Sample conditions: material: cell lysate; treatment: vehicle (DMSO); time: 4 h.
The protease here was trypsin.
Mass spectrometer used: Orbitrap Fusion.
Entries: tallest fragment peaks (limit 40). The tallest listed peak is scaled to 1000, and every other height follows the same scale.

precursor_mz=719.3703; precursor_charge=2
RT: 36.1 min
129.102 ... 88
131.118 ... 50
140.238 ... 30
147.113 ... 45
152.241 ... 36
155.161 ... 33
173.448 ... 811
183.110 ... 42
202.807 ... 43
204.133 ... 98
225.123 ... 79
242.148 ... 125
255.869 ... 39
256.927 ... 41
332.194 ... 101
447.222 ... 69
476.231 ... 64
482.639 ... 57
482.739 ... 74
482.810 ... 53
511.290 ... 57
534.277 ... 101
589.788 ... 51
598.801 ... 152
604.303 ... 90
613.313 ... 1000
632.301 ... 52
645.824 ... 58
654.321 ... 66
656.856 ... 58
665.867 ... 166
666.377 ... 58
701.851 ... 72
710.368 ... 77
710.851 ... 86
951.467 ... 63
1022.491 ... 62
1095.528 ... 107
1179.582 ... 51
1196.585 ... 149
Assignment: LQTGSYVNKDGQK
Conf.: 90%
Modifications: none; Monoisotopic mass: 1436.7260 Da; Error: +0.1 ppm; Matched intensity: 29%; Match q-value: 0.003; Species: [Clostridium] asparagiforme; Precursor neutral mass: 1436.726 Da
Fragment annotation: 147.11 [y1], 332.19 [y3], 447.22 [y4], 1095.53 [y10], 1196.59 [y11], 598.80 [y11++], 242.15 [b2], 129.10 [y1-H2O], 1179.58 [y11-NH3], 589.79 [y11-H2O++], 654.32 [y12-NH3++], 225.12 [b2-NH3], 632.30 [b6-H2O], 710.37 [p-H2O++], 710.85 [p-NH3++]